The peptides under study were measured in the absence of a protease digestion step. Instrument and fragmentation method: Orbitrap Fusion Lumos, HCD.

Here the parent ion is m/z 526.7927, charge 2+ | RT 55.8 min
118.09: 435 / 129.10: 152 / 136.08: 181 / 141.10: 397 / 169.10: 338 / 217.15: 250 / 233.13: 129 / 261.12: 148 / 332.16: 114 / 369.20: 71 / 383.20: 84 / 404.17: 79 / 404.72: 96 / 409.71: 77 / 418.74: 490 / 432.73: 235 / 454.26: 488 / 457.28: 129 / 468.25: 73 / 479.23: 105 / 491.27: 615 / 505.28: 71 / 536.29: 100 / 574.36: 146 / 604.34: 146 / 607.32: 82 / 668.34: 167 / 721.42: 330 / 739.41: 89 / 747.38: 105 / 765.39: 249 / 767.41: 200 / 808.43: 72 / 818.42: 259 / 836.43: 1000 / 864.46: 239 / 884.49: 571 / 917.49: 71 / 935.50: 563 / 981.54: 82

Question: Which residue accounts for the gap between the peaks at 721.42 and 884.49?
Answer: gap=163.07; residue=tyrosine (Y); residue mass=163.06

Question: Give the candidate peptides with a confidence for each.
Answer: APYFKGTAVV
Confidence: confident, 99%

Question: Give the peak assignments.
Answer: b(8) 836.43, y(9)^2 491.27, y(8) 884.49, b(9) 935.50, y(1) 118.09, a(2) 141.10, b(2) 169.10, y(7) 721.42, b(8)-18 818.42, y(2) 217.15, b(7) 765.39, imm. Y 136.08, int(PY) 261.12, y(6) 574.36, int(PY-28) 233.13, b(3) 332.16, b(7)-18 747.38, b(4) 479.23, int(PYFK) 536.29, b(7)^2 383.20, b(5) 607.32, y(9) 981.54, b(8)-18^2 409.71, b(9)^2 468.25, a(8) 808.43, b(9)-18 917.49

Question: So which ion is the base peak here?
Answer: It is b(8) at m/z 836.43: the first 8 residues (APYFKGTA), charge 1+.

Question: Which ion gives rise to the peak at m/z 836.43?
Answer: At m/z 836.43 the ion is b(8), which denotes the first 8 residues (APYFKGTA), charge 1+.

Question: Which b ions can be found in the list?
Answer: b2, b3, b4, b5, b7, b8 and b9.